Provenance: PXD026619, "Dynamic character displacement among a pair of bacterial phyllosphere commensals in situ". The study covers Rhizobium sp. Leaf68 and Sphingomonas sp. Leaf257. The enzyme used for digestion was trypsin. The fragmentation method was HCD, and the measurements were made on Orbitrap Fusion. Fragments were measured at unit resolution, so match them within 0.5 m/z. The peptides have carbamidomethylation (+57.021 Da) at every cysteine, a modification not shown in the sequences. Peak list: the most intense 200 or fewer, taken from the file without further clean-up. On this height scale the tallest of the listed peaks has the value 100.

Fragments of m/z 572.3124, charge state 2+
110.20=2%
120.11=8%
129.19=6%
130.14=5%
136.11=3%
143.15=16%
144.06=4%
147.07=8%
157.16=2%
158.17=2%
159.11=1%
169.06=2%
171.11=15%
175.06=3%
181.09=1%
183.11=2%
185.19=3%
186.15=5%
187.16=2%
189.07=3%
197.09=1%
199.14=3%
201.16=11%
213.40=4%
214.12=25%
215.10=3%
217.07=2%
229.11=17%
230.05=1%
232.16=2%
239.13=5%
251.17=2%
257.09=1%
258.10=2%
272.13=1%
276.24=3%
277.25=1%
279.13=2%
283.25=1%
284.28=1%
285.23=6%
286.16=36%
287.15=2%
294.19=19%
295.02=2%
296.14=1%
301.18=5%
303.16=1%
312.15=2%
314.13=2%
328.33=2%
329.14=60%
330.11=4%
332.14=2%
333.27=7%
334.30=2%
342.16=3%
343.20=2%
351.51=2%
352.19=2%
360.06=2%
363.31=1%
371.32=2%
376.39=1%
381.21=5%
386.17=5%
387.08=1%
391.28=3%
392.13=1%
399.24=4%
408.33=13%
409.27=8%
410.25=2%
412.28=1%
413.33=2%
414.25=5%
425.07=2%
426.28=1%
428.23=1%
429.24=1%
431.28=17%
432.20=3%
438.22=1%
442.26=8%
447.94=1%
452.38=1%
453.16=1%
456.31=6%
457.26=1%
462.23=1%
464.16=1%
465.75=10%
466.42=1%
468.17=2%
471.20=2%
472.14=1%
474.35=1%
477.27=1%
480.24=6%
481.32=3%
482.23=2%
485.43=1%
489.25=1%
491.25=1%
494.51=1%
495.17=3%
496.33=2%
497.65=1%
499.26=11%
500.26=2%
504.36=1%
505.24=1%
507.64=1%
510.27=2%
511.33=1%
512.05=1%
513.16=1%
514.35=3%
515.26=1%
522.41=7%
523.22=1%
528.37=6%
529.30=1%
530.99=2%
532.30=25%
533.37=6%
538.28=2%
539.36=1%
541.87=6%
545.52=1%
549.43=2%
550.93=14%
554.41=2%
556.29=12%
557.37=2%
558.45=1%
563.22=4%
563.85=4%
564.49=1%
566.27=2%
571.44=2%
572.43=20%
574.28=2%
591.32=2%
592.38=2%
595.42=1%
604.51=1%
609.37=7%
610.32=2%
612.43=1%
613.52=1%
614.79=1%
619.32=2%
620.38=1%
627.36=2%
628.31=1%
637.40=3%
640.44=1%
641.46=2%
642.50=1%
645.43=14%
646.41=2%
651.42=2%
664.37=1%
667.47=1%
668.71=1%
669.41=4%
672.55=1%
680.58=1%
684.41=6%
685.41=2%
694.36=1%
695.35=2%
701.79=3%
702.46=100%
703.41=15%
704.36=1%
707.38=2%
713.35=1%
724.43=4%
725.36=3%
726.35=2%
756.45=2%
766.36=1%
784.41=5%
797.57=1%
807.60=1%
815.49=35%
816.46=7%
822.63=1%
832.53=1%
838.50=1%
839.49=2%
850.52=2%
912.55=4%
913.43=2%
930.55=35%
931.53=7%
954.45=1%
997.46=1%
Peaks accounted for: 147.07: y1 | 294.19: y2 | 431.28: y3 | 532.30: y4 | 645.43: y5 | 702.46: y6 | 815.49: y7 | 408.33: y7^2+ | 930.55: y8 | 465.75: y8^2+ | 214.12: b2 | 329.14: b3 | 442.26: b4 | 499.26: b5 | 627.36: y5-H2O | 684.41: y6-H2O | 912.55: y8-H2O | 186.15: a2 | 301.18: a3 | 120.11: imm. F | 432.20: y3 isotope | 500.26: b5 isotope | 533.37: y4 isotope | 628.31: y5-H2O isotope | 646.41: y5 isotope | 685.41: y6-H2O isotope | 703.41: y6 isotope | 816.46: y7 isotope | 913.43: y8-H2O isotope | 931.53: y8 isotope
Plausible peptides:
#1 (+43.01)-GLDLGLTHFK (confidence 0.85)
Modifications: carbamylation on the N-terminus; Calculated mass: 1142.6084 Da; Explained intensity: 48%; Bond coverage: 8 of 9; Precursor neutral mass: 1142.610 Da